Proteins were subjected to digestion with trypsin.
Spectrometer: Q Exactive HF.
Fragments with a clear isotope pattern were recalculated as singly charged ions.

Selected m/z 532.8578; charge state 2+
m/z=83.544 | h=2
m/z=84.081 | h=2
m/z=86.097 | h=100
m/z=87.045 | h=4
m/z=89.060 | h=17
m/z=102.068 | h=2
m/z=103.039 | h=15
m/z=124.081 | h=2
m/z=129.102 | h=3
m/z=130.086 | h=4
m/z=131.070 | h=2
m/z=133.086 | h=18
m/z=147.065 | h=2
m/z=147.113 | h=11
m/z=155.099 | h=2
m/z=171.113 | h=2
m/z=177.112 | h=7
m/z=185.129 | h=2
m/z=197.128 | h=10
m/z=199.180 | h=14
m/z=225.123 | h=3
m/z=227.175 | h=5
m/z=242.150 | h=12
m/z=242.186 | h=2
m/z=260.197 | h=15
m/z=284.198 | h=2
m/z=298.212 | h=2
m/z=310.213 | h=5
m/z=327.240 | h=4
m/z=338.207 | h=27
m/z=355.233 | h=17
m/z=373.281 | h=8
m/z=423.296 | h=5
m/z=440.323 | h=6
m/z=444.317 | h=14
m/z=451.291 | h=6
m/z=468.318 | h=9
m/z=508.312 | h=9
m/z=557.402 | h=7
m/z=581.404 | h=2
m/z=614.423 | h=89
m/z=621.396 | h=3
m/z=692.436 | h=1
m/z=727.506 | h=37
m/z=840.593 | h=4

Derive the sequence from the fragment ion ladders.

Precursor m/z 532.8578 at 2+ works out to 1063.701 Da neutral mass.

In the y series, reading runs from the C-terminus and begins at water plus a proton (19.018):
y1 147.113: +128.095 = K
y2 260.197: +113.084 = L/I
y3 373.281: +113.084 = L/I
y4 444.317: +71.036 = A
y5 557.402: +113.085 = L/I
y6 614.423: +57.021 = G
y7 727.506: +113.083 = L/I
y8 840.593: +113.087 = L/I
Remaining mass between the last y ion and MH+: 224.12 = a gap (residues unknown)

For the b series, read from the N-terminus and start from a proton (1.007):
b(n) 225.123: +224.116 = a gap (residues unknown)
b(n) 338.207: +113.084 = L/I
b(n) 451.291: +113.084 = L/I
b(n) 508.312: +57.021 = G
b(n) 621.396: +113.084 = L/I
b(n) 692.436: +71.040 = A
Step from the final b ion to the whole peptide (MH+ - H2O): 354.26 = a gap (residues unknown)

Partial sequence: <gap 224.116>LLGLALLK. Mass does not tell L from I, so L stands for either.

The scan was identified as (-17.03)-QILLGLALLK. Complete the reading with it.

224.116: (-17.03)-QI, 224.116 by calculation
Peptide mass: 1063.701 Da (calculated).

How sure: firm, 99%
Peak assignments: 84.081 imm. K-NH3, 86.097 imm. L/I, 129.102 y1-H2O, 130.086 y1-NH3, 147.113 y1, 171.113 internal LG, 185.129 internal LA, 197.128 a2, 199.180 internal IL-CO, 225.123 b2, 227.175 internal IL, 242.150 internal GLA, 242.186 y2-H2O, 260.197 y2, 284.198 internal LLG, 298.212 internal LAL, 310.213 a3, 338.207 b3, 355.233 internal LGLA, 373.281 y3, 423.296 a4, 444.317 y4, 451.291 b4, 508.312 b5, 557.402 y5, 614.423 y6, 621.396 b6, 692.436 b7, 727.506 y7, 840.593 y8